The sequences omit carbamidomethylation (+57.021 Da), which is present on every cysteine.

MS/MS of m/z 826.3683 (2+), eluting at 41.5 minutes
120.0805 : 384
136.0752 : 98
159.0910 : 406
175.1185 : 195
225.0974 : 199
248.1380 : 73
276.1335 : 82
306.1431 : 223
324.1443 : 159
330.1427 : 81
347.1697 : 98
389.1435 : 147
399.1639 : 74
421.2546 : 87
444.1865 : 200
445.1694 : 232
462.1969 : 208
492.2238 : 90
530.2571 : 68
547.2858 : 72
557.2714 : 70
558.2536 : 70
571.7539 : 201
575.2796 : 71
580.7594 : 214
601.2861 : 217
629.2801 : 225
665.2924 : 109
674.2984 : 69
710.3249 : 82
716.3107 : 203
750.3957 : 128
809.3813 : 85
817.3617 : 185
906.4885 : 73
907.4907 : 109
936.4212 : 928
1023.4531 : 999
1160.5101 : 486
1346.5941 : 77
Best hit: TGFWHSPECEFVR [0.99]
PTMs: only the fixed ones
Chemical formula: C75H102N20O21S
Matched intensity: 72%
Cleavages seen: 7 of 12
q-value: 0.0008
Measured neutral mass: 1650.722 Da
Termini: one end was not made by the enzyme
Order not fixed by the main ion series: T1-F3, P7-E8, C9-E10, F11-V12
Assignments:
* 175.12 = y1
* 421.25 = y3
* 710.32 = y5
* 936.42 = y7
* 1023.45 = y8
* 1160.51 = y9
* 580.76 = y9^2+
* 1346.59 = y10
* 306.14 = b3
* 492.22 = b4
* 629.28 = b5
* 716.31 = b6
* 571.75 = y9-H2O^2+
* 601.29 = a5
* 817.36 = precursor-H2O^2+
* 225.10 = internal-HS
* 324.14 = internal-WH
* 120.08 = imm F
* 159.09 = imm W

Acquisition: Recorded for this sample: material: liver. The protease used was trypsin. Tandem mass spectra were obtained by HCD.